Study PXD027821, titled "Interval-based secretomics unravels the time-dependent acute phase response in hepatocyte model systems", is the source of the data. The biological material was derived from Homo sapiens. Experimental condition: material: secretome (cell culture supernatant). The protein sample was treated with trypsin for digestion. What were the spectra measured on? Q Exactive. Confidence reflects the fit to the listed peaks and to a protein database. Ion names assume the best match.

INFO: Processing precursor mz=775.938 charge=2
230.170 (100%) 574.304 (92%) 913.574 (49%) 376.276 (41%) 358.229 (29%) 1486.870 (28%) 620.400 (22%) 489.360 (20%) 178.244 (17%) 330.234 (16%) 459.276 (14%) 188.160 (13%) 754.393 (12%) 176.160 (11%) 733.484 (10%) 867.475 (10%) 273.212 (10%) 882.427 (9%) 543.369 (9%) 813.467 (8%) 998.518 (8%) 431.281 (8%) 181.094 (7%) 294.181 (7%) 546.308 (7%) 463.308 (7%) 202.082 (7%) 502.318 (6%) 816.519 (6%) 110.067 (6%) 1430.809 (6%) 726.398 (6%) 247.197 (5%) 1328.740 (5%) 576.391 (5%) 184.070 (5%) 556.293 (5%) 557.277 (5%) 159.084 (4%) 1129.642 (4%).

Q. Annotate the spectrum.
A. 376.276: y1 +K[TMT6plex], 489.360: y2 +L, 620.400: y3 +M, 733.484: y4 +I, 358.229: b1 +[TMT6plex]-Q, 459.276: b2 +T, 574.304: b3 +D, 816.519: y5-CH4SO, 913.574: y6-CH4SO, 1129.642: y8-CH4SO, 556.293: b3-H2O, 557.277: b3-NH3, 754.393: b5-CH4SO, 867.475: b6-CH4SO, 998.518: b7-CH4SO, 330.234: a1, 431.281: a2, 546.308: a3, 230.170: intact tag

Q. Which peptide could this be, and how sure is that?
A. [TMT6plex]-QTDPM[Oxidation]IMLK[TMT6plex] (secure, 99%)

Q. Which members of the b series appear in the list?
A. b1, b2 and b3.

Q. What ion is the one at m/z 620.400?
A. m/z 620.400 is labelled y3, which refers to the last 3 residues (MLK), charge 1+.